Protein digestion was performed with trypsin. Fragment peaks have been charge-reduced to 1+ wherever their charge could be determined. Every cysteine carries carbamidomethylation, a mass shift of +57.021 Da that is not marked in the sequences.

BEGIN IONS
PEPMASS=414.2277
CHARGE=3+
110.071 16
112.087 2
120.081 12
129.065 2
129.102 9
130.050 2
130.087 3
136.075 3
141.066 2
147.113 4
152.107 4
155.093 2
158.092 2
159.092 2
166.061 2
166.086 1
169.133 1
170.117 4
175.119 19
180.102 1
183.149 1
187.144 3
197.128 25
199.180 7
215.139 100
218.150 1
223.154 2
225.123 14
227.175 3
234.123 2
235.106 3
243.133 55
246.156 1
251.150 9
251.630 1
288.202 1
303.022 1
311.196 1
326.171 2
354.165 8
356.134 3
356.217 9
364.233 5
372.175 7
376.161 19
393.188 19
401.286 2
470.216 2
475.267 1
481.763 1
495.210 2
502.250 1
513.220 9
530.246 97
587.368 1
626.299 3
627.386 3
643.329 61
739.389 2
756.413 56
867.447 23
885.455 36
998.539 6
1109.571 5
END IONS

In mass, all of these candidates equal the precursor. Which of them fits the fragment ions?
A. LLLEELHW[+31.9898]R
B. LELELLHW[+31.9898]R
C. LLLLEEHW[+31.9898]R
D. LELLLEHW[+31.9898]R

Which one? B, LELELLHW[+31.9898]R.

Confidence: 90%
Fragment annotation:
ion	m/z
y1	175.119
y2	393.188
y3	530.246
y4	643.329
y5	756.413
y6	885.455
y7	998.539
b2	243.133
b3	356.217
y1-NH3	158.092
y2-NH3	376.161
y3-NH3	513.220
y4-NH3	626.299
y5-NH3	739.389
y6-H2O	867.447
y8-H2O	1109.571
b2-H2O	225.123
a2	215.139
internal LL-CO	199.180
internal LH-CO	223.154
internal LL	227.175
internal LH	251.150
internal ELE-H2O	354.165
internal HW[+31.9898]	356.134
internal LLH	364.233
internal ELE	372.175
imm(H)	110.071
imm(R-NH3)	112.087
imm(W)	159.092